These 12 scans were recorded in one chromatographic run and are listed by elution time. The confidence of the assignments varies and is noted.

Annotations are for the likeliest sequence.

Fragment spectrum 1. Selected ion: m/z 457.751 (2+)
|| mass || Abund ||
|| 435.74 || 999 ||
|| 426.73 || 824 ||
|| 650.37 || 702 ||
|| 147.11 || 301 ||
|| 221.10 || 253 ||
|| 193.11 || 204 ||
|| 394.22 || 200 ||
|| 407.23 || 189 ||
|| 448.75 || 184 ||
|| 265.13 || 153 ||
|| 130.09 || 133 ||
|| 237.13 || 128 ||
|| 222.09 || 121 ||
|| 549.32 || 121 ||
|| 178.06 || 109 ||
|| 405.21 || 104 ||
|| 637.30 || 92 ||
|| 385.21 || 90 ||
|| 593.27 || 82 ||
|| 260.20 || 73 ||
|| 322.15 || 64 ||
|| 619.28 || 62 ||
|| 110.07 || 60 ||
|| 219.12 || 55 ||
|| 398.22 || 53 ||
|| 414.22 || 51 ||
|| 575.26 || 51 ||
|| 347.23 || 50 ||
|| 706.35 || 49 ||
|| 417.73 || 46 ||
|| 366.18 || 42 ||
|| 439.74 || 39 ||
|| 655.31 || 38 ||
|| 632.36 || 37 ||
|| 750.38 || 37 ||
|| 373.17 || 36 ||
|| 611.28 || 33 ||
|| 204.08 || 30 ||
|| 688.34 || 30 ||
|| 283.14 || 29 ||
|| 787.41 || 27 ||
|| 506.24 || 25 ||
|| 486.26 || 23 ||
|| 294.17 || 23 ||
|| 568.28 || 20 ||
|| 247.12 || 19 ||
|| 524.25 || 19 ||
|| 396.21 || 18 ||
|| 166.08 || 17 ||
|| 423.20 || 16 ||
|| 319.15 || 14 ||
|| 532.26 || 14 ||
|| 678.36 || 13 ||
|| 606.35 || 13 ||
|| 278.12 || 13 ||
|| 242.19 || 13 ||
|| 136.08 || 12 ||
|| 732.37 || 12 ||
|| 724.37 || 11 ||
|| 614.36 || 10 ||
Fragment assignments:
147.11 y1
260.20 y2
347.23 y3
650.37 y6
394.22 y7++
265.13 b2
366.18 b3
568.28 b5
655.31 b6
130.09 y1-NH3
242.19 y2-H2O
632.36 y6-H2O
385.21 y7-H2O++
247.12 b2-H2O
637.30 b6-H2O
319.15 b6-H2O++
750.38 b7-H2O
237.13 a2
448.75 prec-H2O++
110.07 imm. H
Ranked matches:
1. [Delta:H(2)C(2)]-THTTTSLK - 0.85

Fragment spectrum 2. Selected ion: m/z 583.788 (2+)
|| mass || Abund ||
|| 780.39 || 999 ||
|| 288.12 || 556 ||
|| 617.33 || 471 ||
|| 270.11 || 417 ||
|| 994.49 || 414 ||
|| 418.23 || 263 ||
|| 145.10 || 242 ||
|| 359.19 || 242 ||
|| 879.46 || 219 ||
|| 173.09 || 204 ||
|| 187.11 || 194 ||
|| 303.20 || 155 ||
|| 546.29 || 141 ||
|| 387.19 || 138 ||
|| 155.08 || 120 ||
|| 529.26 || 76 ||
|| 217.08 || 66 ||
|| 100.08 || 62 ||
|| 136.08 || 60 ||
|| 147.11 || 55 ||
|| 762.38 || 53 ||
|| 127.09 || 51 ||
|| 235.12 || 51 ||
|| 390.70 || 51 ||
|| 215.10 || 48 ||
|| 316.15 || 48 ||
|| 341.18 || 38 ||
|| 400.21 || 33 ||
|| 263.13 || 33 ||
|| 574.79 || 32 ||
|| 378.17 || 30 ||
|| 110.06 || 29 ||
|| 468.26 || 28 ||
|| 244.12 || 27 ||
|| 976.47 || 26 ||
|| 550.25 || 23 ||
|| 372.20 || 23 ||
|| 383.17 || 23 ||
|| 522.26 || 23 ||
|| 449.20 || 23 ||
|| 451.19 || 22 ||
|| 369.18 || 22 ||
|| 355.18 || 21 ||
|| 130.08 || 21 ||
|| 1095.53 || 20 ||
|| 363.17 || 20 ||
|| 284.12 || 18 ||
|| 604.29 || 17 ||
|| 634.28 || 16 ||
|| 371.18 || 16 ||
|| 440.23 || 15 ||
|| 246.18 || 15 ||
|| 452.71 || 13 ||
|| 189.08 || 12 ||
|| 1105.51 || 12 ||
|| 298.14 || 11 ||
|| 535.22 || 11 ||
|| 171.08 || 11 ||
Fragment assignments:
147.11 y1
246.18 y2
303.20 y3
418.23 y4
546.29 y5
617.33 y6
780.39 y7
390.70 y7++
879.46 y8
440.23 y8++
994.49 y9
1095.53 y10
173.09 b2
288.12 b3
387.19 b4
550.25 b5
529.26 y5-NH3
976.47 y9-H2O
155.08 b2-H2O
270.11 b3-H2O
369.18 b4-H2O
145.10 a2
359.19 a4
574.79 prec-H2O++
187.11 internal DV-CO
215.10 internal DV
217.08 internal TD
298.14 internal TDV-H2O
316.15 internal TDV
363.17 internal YAQ
378.17 internal DVY
449.20 internal DVYA
136.08 imm. Y
Ranked matches:
1. ATDVYAQN[Deamidated]GVK - 0.99

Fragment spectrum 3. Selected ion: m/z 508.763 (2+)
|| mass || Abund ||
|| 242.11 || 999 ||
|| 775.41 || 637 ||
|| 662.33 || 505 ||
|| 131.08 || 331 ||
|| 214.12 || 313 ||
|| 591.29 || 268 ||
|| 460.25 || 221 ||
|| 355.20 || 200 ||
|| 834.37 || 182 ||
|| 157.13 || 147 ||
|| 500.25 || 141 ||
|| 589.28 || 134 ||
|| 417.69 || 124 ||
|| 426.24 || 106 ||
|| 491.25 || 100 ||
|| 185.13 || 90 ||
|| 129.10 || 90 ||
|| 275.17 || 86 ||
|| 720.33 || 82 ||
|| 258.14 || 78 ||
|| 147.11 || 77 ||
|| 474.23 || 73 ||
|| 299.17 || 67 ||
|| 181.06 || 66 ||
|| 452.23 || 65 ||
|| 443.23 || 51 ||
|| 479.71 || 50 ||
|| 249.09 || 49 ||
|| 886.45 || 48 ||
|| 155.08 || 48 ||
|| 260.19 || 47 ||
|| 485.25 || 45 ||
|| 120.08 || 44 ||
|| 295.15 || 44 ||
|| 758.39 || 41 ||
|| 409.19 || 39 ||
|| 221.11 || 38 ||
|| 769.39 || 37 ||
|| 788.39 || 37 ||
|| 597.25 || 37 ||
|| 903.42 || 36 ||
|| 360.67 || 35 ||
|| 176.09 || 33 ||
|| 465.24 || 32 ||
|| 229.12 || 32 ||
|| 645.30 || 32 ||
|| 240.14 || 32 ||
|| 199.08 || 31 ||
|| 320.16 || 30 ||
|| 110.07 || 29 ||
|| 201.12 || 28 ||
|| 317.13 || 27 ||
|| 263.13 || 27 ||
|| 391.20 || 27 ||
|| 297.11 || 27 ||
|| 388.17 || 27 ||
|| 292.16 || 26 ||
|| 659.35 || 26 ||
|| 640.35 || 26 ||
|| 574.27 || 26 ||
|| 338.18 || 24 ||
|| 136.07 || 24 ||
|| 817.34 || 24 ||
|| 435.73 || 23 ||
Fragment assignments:
147.11 y1
275.17 y2
460.25 y4
591.29 y5
662.33 y6
775.41 y7
242.11 b2
355.20 b3
426.24 b4
258.14 y2-NH3
443.23 y4-NH3
574.27 y5-NH3
645.30 y6-NH3
758.39 y7-NH3
886.45 y8-NH3
214.12 a2
500.25 prec-NH3++
157.13 internal LA-CO
185.13 internal LA
317.13 internal MGQ
Ranked matches:
1. [Delta:H(2)C(2)]-SQLAMGQQK - 0.85

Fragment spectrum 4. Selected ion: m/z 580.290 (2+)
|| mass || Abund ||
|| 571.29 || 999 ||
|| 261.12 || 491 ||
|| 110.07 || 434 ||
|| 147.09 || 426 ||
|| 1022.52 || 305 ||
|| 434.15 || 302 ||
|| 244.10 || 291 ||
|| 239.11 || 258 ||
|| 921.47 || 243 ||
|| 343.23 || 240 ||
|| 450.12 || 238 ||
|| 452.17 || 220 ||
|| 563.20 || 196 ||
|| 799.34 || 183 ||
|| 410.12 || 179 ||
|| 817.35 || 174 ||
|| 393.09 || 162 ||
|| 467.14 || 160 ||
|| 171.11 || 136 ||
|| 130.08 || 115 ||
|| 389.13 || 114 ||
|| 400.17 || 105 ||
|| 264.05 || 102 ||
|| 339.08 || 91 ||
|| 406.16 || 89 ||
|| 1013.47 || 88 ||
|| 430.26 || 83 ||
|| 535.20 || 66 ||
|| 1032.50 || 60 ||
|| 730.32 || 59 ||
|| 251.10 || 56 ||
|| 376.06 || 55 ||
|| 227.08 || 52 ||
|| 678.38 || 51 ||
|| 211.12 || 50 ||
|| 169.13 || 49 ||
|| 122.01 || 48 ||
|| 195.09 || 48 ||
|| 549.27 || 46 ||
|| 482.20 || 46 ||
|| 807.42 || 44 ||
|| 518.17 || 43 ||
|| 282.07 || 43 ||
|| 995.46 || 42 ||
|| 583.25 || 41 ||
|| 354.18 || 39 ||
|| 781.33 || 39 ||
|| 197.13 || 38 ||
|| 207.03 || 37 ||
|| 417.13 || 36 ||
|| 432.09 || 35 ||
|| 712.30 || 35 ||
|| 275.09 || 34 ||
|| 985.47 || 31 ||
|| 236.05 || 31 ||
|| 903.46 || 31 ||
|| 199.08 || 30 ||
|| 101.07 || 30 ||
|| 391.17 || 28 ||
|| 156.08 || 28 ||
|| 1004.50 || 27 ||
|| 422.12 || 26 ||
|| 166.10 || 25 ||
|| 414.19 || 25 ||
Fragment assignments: -
Ranked matches: unassigned

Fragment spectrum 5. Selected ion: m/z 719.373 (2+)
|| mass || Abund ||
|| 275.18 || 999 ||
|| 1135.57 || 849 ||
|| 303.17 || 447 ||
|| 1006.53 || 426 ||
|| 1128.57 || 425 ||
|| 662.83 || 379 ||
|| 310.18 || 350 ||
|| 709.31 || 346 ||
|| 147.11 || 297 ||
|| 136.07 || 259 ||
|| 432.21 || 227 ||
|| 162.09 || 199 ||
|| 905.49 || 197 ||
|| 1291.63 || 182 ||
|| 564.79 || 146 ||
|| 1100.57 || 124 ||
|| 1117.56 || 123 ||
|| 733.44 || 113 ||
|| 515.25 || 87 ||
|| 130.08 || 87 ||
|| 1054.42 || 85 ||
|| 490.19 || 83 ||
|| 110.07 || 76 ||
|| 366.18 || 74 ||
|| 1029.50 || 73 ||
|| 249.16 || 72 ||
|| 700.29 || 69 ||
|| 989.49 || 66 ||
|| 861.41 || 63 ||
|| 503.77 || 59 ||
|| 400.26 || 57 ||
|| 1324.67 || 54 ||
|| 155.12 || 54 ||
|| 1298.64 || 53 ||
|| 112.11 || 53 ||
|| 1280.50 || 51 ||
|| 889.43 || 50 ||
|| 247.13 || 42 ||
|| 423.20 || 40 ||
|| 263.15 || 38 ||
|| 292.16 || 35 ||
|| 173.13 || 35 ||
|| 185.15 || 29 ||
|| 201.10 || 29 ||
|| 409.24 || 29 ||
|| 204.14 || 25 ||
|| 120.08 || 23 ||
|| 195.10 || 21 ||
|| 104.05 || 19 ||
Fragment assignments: -
Ranked matches: unknown

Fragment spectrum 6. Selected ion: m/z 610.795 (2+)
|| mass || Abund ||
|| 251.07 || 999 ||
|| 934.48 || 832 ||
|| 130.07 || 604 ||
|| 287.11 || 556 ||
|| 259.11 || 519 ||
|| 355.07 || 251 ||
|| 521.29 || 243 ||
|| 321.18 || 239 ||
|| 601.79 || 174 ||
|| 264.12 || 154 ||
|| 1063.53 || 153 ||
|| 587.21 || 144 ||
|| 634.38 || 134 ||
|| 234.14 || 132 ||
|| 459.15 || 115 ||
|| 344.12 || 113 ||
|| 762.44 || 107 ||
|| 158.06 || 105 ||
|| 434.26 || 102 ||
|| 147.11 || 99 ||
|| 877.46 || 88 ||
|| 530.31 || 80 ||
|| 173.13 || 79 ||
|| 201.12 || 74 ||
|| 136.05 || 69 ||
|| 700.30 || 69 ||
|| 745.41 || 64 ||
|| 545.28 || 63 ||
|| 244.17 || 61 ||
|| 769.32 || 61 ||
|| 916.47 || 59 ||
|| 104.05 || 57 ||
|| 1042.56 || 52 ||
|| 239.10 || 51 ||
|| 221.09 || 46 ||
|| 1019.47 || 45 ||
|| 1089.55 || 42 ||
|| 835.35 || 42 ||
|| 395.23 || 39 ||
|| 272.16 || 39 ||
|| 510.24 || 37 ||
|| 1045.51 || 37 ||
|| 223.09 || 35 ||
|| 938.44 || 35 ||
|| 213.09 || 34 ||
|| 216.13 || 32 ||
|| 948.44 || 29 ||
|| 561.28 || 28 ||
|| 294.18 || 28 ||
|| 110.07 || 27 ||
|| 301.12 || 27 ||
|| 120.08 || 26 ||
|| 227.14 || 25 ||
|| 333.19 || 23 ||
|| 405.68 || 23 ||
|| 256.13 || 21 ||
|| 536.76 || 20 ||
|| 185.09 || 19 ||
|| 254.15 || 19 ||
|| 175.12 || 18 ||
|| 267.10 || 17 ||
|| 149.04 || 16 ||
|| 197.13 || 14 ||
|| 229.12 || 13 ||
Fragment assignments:
147.11 y1
234.14 y2
321.18 y3
434.26 y4
521.29 y5
634.38 y6
762.44 y7
877.46 y8
934.48 y9
1063.53 y10
158.06 b1
287.11 b2
459.15 b4
587.21 b5
700.30 b6
216.13 y2-H2O
745.41 y7-NH3
916.47 y9-H2O
1045.51 y10-H2O
769.32 b7-H2O
130.07 a1
259.11 a2
601.79 prec-H2O++
173.13 internal LS-CO
201.12 internal LS
301.12 internal GDQ
104.05 imm. M
Ranked matches:
1. [Delta:H(2)C(2)]-MEGDQLSLSSK - 0.80

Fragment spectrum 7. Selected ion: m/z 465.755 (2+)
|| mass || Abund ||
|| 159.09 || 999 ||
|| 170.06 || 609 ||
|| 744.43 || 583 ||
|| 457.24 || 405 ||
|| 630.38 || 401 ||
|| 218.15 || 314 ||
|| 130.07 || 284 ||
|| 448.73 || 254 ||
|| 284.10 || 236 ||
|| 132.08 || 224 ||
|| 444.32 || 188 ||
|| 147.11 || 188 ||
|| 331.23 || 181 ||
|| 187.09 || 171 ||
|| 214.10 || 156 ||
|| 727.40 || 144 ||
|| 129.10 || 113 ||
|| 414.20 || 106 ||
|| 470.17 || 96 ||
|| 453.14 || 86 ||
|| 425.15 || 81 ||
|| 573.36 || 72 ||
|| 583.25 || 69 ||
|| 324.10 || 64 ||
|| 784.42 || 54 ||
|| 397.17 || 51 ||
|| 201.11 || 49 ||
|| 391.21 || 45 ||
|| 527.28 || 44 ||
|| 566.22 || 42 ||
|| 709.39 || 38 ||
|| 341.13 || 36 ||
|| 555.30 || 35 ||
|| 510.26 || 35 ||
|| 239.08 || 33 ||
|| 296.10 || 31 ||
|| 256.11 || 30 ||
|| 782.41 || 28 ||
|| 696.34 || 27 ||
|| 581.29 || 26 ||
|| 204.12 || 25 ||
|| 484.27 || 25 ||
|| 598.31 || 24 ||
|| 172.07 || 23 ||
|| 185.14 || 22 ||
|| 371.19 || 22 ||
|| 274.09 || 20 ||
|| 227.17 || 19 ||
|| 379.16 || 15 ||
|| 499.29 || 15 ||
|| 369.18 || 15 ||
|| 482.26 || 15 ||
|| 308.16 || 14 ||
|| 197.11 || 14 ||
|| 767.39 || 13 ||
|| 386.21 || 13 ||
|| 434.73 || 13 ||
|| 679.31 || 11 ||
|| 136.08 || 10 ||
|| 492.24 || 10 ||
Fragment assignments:
147.11 y1
218.15 y2
331.23 y3
444.32 y4
573.36 y5
630.38 y6
744.43 y7
129.10 y1-H2O
727.40 y7-NH3
284.10 b2-NH3
470.17 b4-NH3
583.25 b5-NH3
696.34 b6-NH3
457.24 prec-NH3++
172.07 internal NG
414.20 internal NGEL
159.09 imm. W
Ranked matches:
1. WNGELLAK - 0.99

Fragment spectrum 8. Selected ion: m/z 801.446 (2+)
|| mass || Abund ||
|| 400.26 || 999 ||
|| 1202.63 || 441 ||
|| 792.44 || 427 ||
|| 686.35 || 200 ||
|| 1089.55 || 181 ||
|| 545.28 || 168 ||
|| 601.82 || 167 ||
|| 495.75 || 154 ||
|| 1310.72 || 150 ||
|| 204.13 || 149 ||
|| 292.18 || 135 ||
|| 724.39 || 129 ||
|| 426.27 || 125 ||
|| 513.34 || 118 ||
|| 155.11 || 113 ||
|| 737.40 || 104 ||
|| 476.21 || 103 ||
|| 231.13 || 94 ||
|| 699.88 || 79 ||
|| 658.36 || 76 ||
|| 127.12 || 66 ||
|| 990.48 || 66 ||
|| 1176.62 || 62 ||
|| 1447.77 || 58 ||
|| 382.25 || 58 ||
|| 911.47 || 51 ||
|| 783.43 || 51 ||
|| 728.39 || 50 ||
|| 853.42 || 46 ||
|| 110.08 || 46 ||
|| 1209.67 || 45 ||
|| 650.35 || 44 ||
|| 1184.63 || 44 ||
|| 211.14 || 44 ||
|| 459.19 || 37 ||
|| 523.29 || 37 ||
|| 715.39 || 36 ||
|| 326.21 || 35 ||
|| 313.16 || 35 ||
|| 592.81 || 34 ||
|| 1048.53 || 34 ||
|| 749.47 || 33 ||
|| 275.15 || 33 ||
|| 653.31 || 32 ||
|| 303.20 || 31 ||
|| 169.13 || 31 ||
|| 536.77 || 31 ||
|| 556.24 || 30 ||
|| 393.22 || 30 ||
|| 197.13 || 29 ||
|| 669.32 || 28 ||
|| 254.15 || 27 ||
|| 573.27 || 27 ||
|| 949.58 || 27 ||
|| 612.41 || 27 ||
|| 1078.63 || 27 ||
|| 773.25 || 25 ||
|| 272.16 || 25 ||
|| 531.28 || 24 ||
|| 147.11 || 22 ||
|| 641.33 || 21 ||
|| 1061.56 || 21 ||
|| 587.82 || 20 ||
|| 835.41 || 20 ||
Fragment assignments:
147.11 y1
204.13 y2
303.20 y3
400.26 y4
513.34 y5
612.41 y6
749.47 y7
949.58 y9
1078.63 y10
1209.67 y11
1310.72 y12
1447.77 y13
724.39 y13++
292.18 b2
393.22 b3
653.31 b5
853.42 b7
990.48 b8
495.75 b8++
1089.55 b9
545.28 b9++
1202.63 b10
601.82 b10++
650.35 b11++
699.88 b12++
728.39 b13++
382.25 y4-H2O
715.39 y13-H2O++
275.15 b2-NH3
835.41 b7-H2O
536.77 b9-NH3++
1184.63 b10-H2O
592.81 b10-H2O++
1061.56 a9
792.44 prec-H2O++
169.13 internal PV-CO
197.13 internal PV
211.14 internal IP
254.15 internal PVG
Ranked matches:
1. [Delta:H(2)C(2)]-KHTMESLHVIPVGK - 0.90

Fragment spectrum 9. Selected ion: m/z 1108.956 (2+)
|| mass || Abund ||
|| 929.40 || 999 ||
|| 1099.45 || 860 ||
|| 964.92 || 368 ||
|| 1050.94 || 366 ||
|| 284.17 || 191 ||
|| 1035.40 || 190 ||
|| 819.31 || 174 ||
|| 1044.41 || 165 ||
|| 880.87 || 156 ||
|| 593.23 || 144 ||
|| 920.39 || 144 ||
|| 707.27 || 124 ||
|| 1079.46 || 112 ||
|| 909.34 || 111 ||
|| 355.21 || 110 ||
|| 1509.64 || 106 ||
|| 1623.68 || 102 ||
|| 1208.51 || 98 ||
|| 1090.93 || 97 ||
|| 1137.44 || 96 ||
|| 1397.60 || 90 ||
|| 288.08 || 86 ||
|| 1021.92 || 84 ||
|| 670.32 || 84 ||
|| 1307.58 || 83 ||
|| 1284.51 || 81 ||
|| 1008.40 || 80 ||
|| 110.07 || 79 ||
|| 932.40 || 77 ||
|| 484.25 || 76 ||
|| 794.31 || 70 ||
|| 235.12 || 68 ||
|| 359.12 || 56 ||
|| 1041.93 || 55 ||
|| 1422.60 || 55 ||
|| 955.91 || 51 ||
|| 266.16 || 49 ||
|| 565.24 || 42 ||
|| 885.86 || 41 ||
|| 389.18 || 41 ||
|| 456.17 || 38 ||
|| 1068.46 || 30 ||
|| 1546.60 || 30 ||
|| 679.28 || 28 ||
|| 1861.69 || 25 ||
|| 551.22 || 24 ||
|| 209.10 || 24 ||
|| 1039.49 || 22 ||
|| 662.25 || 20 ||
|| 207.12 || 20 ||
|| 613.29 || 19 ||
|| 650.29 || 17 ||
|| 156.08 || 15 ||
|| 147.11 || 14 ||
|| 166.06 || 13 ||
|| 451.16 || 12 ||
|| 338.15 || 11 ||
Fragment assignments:
147.11 y1
284.17 y2
355.21 y3
484.25 y4
613.29 y5
670.32 y6
819.31 y7
932.40 y8
1079.46 y9
1208.51 y10
1307.58 y11
1422.60 y12
1509.64 y13
1623.68 y14
880.87 y15++
929.40 y16++
964.92 y17++
1050.94 y19++
288.08 b3
359.12 b4
456.17 b5
593.23 b6
707.27 b7
794.31 b8
909.34 b9
1008.40 b10
1137.44 b11
1284.51 b12
1397.60 b13
1546.60 b14
1861.69 b17
1035.40 b19++
266.16 y2-H2O
920.39 y16-H2O++
955.91 y17-H2O++
1041.93 y19-H2O++
565.24 a6
679.28 a7
1099.45 prec-H2O++
207.12 internal PH-CO
209.10 internal AH
235.12 internal PH
338.15 internal EAH
551.22 internal PHNSD
650.29 internal PHNSDV
110.07 imm. H
Ranked matches:
1. DGDAPHNSDVEFIC[Methylthio]GEEAHK isolated at M+1 - 0.99

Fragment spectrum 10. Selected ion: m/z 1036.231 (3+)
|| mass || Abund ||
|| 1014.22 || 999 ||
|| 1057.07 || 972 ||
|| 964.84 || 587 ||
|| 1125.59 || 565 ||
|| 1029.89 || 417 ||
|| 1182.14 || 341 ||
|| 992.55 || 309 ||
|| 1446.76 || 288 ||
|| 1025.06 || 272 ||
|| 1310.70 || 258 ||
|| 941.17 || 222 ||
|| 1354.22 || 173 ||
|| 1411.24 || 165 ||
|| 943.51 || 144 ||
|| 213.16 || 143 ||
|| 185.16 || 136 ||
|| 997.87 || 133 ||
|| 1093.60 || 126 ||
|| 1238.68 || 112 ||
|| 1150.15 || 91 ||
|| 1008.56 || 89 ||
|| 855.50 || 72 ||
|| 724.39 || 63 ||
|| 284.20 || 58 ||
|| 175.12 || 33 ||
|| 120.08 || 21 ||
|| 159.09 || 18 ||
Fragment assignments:
175.12 y1
1057.07 y19++
1125.59 y20++
1182.14 y21++
1238.68 y22++
1310.70 y24++
1354.22 y25++
1411.24 y26++
941.17 y26+++
1446.76 y27++
964.84 y27+++
997.87 y28+++
213.16 b2
284.20 b3
855.50 b9
992.55 b10
724.39 b8-H2O
185.16 a2
1029.89 prec-NH3+++
159.09 imm. W
Ranked matches:
1. IVANSGSILHPW[Oxidation]ATRPAEAVLSLSMQLAR isolated at M+2 - 0.30
2. IVANSGSILHP[Oxidation]WATRPAEAVLSLSMQLAR isolated at M+2 - 0.25
3. IVANSGSILHPWATRPAEAVLSLSM[Oxidation]QLAR isolated at M+2 - 0.25
4. IVANSGSILHPWATRP[Oxidation]AEAVLSLSMQLAR isolated at M+2 - 0.05
Same sequence; the site is what is uncertain.

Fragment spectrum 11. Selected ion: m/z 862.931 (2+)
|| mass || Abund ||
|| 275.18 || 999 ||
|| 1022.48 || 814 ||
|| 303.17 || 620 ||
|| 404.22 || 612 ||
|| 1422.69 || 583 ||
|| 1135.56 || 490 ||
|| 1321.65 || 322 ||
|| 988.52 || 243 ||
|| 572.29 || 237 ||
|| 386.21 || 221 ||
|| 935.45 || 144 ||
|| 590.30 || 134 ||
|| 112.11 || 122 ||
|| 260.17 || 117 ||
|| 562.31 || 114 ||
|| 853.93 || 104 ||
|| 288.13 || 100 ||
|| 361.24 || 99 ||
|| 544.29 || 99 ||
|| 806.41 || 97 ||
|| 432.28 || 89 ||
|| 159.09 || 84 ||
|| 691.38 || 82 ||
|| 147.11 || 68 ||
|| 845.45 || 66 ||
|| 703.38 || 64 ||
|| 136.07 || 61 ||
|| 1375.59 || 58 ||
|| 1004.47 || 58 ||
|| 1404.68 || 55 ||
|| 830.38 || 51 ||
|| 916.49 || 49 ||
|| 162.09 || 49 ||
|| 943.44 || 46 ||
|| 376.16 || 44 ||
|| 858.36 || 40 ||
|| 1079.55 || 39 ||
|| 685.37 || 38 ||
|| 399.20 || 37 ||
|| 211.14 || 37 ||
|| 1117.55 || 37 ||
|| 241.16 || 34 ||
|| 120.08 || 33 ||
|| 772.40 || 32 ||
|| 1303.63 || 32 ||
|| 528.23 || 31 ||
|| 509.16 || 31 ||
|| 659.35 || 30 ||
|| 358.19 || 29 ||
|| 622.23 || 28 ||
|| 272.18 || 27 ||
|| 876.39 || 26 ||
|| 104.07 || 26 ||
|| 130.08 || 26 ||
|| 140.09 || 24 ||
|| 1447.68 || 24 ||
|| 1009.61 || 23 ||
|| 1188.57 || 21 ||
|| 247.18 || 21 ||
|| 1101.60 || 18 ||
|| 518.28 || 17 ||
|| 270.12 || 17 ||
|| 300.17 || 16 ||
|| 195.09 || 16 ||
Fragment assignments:
147.11 y1
432.28 y4
691.38 y6
806.41 y7
935.45 y8
1022.48 y9
1135.56 y10
1321.65 y11
1422.69 y12
303.17 b2
404.22 b3
590.30 b4
703.38 b5
1004.47 y9-H2O
1117.55 y10-H2O
1303.63 y11-H2O
1404.68 y12-H2O
386.21 b3-H2O
572.29 b4-H2O
685.37 b5-H2O
772.40 b6-H2O
162.09 a1
275.18 a2
562.31 a4
853.93 prec-H2O++
270.12 internal TW-H2O
272.18 internal WL-CO
288.13 internal TW
300.17 internal WL
136.07 imm. Y
159.09 imm. W
Ranked matches:
1. [Delta:H(2)C(2)]-YLTWLSEDQMATIK - 0.75

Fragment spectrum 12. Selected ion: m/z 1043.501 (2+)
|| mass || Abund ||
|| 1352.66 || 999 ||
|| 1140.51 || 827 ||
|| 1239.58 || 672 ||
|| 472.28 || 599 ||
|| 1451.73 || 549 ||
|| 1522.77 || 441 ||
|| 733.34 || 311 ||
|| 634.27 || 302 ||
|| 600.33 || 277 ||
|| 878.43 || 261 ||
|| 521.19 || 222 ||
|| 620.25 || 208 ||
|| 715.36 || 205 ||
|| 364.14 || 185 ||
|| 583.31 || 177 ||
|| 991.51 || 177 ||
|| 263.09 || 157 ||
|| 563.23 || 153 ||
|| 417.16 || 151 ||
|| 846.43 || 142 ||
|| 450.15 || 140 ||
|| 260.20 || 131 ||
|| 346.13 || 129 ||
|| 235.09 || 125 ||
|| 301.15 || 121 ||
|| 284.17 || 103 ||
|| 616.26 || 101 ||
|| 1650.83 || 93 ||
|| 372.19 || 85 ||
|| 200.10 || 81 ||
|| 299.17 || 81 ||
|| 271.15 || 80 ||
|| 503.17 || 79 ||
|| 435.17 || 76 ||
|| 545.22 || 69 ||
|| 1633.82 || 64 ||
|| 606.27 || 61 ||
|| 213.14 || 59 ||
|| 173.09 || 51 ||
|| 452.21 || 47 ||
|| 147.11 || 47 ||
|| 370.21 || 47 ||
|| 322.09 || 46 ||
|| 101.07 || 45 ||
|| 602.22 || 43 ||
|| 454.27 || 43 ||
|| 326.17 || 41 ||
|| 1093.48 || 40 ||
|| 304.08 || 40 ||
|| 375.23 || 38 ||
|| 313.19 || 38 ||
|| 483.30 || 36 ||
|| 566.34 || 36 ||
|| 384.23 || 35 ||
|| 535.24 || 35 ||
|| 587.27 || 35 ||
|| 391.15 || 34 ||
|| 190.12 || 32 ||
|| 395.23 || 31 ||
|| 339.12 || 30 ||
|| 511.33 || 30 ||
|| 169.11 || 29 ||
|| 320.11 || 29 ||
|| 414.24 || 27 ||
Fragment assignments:
147.11 y1
260.20 y2
375.23 y3
472.28 y4
600.33 y5
715.36 y6
878.43 y7
991.51 y8
1140.51 y9
1239.58 y10
1352.66 y11
1451.73 y12
1522.77 y13
1650.83 y14
263.09 b2
364.14 b3
435.17 b4
563.23 b5
634.27 b6
733.34 b7
846.43 b8
454.27 y4-H2O
583.31 y5-NH3
346.13 b3-H2O
417.16 b4-H2O
545.22 b5-H2O
616.26 b6-H2O
235.09 a2
535.24 a5
606.27 a6
173.09 internal TA
200.10 internal AQ
299.17 internal QAV
301.15 internal TAQ
304.08 internal C[Methylthio]TA-H2O
322.09 internal C[Methylthio]TA
326.17 internal PDL
370.21 internal AQAV
372.19 internal TAQA
450.15 internal C[Methylthio]TAQ
Ranked matches:
1. IC[Methylthio]TAQAVLVC[Methylthio]LYDQPDLK isolated at M+1 - 0.99

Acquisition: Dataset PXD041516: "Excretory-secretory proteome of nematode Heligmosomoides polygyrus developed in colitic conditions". The sample analysed here came from Heligmosomoides polygyrus bakeri. Conditions of this sample: material: excretory-secretory products; time: L4 stage (6 days post infection). Enzymatic digestion was performed using trypsin. MS instrument: LTQ Orbitrap Elite.